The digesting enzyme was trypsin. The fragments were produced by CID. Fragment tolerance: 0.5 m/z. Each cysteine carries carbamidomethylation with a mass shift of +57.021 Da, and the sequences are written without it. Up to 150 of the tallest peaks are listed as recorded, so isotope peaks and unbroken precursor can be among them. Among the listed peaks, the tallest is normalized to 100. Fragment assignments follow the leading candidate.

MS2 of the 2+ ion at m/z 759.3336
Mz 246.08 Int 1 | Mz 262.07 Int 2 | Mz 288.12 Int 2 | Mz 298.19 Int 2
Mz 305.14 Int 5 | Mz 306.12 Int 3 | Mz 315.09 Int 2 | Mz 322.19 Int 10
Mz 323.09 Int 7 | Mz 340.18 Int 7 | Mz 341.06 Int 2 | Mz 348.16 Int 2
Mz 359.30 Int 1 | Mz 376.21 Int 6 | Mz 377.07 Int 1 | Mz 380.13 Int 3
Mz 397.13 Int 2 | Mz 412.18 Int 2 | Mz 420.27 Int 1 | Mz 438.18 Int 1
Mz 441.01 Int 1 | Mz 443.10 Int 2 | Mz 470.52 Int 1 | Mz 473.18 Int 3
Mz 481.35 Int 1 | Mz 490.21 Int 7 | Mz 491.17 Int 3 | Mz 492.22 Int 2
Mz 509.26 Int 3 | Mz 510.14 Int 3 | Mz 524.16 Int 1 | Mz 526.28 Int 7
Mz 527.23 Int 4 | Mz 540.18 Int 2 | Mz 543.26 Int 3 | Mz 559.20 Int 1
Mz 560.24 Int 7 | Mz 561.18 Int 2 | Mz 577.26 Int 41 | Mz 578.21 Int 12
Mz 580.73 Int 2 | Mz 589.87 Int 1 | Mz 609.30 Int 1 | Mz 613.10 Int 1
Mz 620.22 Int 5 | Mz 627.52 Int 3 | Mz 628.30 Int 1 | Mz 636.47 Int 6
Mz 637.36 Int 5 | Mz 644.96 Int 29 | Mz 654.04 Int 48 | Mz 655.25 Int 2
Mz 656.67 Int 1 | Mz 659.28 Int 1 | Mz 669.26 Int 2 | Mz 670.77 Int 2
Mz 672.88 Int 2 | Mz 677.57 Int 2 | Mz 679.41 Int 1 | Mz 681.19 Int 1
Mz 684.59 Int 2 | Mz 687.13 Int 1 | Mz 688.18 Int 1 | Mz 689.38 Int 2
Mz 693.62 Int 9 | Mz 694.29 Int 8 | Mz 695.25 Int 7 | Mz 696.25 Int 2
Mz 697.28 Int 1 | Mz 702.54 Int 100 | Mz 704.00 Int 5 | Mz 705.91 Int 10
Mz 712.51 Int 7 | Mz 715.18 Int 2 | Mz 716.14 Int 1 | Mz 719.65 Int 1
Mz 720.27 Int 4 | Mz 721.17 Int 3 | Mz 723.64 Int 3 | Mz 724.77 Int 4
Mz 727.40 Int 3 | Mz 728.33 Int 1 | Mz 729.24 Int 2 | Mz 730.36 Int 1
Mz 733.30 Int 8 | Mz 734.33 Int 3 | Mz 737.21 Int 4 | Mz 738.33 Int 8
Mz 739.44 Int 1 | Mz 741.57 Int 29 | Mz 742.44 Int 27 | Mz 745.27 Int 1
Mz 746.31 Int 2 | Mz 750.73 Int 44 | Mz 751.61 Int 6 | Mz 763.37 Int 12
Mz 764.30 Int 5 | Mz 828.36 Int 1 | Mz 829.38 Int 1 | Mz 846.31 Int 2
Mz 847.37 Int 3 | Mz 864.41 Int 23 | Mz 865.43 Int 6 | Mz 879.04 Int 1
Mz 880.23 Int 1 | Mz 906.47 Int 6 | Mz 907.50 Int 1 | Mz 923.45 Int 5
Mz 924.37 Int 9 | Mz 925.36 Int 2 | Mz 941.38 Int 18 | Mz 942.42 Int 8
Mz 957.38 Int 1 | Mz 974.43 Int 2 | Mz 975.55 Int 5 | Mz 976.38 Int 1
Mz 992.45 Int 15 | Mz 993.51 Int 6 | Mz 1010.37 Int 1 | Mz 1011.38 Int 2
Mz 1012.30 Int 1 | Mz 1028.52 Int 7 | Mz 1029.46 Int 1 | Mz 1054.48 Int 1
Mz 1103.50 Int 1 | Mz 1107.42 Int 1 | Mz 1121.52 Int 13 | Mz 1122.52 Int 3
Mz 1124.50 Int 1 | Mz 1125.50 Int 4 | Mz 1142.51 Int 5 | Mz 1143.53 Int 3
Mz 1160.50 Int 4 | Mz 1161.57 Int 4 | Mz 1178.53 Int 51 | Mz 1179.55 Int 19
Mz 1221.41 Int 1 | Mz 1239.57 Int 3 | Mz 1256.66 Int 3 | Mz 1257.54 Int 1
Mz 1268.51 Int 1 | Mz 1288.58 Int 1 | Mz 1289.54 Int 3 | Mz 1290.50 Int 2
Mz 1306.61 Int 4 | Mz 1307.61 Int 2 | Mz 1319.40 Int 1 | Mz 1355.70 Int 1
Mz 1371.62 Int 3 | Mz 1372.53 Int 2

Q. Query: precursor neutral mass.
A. That works out to 1516.653 Da: (m/z − 1.00728) × 2.

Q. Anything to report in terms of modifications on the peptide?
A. Modifications to report: none.

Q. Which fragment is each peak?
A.
y2 262.07
b3-H2O 322.19
b3 340.18
y3 376.21
y3 M+1 377.07
b4-NH3 380.13
b4 397.13
y4-NH3 473.18
y4 490.21
y4 M+1 491.17
b5-NH3 509.26
b5 526.28
y5-NH3 560.24
y5-NH3 M+1 561.18
y5 577.26
y5 M+1 578.21
y11-H2O(2+) 644.96
y11(2+) 654.04
y12-H2O(2+) 693.62
y12(2+) 702.54
a7 727.40
b7-NH3 738.33
b7-NH3 M+1 739.44
y6-NH3 746.31
p-H2O(2+) 750.73
y6 763.37
y6 M+1 764.30
y7-NH3 847.37
y7 864.41
y7 M+1 865.43
b8-H2O 923.45
b8-NH3 924.37
b8-NH3 M+1 925.36
b8 941.38
b8 M+1 942.42
y8-H2O 974.43
y8 992.45
y8 M+1 993.51
b9 1028.52
b9 M+1 1029.46
y9 1121.52
y9 M+1 1122.52
b10-NH3 1125.50
b10 1142.51
b10 M+1 1143.53
y10-H2O 1160.50
y10 1178.53
y10 M+1 1179.55
b11-NH3 1239.57
b11 1256.66
b11 M+1 1257.54
y11-NH3 1289.54
y11-NH3 M+1 1290.50
y11 1306.61
y11 M+1 1307.61
b12 1371.62
b12 M+1 1372.53

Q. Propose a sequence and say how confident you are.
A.
1) NPQGEQTWSNNDK | secure, 99%

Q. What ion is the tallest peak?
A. The peak at m/z 702.54 is y12(2+): the last 12 residues (PQGEQTWSNNDK), charge 2+.